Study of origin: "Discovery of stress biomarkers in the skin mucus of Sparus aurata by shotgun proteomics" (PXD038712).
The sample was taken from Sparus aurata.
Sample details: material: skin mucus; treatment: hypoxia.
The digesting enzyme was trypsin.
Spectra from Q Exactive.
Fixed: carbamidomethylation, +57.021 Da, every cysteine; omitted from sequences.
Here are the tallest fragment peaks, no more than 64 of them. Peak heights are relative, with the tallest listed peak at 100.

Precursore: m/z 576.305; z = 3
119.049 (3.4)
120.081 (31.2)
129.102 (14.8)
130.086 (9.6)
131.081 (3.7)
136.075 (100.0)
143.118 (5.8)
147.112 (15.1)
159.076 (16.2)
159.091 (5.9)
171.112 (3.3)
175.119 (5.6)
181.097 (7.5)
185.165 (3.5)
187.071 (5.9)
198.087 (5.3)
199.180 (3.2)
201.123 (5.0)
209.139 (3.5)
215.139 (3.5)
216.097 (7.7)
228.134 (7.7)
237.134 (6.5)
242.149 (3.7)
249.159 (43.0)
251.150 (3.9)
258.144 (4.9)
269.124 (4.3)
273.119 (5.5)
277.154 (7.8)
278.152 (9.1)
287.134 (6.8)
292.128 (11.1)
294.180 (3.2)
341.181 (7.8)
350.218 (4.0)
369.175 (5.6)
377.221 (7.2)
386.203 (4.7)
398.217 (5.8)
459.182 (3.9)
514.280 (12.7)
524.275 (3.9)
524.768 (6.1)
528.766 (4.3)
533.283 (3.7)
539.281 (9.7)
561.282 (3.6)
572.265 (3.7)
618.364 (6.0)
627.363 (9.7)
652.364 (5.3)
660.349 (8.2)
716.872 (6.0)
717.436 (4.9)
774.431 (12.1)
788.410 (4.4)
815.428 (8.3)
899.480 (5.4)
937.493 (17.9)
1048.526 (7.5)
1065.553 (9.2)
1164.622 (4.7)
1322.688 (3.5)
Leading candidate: LYQSAVQYFLHVMK
Posterior probability: 0.99
Also possible: none in contention
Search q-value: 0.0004
From protein: vesicle-fusing ATPase (VPS4B, A0A671YY05)
Residues: 119-132
Organism: Sparus aurata
Residues whose order the peaks leave open: L1-Y2, S4-A5
Fragment annotation: F immonium at 120.081, y1-H2O at 129.102, y1-NH3 at 130.086, SA-CO internal at 131.081, Y immonium at 136.075, AV-CO internal at 143.118, y1 at 147.112, SA internal at 159.076, AV internal at 171.112, QS-H2O internal at 198.087, HV-CO internal at 209.139, QS internal at 216.097, VQ internal at 228.134, HV internal at 237.134, a2 at 249.159, LH internal at 251.150, SAV internal at 258.144, QSA-H2O internal at 269.124, b2 at 277.154, y2 at 278.152, QSA internal at 287.134, YQ internal at 292.128, LHV internal at 350.218, y3 at 377.221, QSAV internal at 386.203, FLH internal at 398.217, y4 at 514.280, y8-NH3²⁺ at 524.768, y8²⁺ at 533.283, YFLH internal at 561.282, y5 at 627.363, y6 at 774.431, y7 at 937.493, y8-NH3 at 1048.526, y8 at 1065.553, y9 at 1164.622, y11 at 1322.688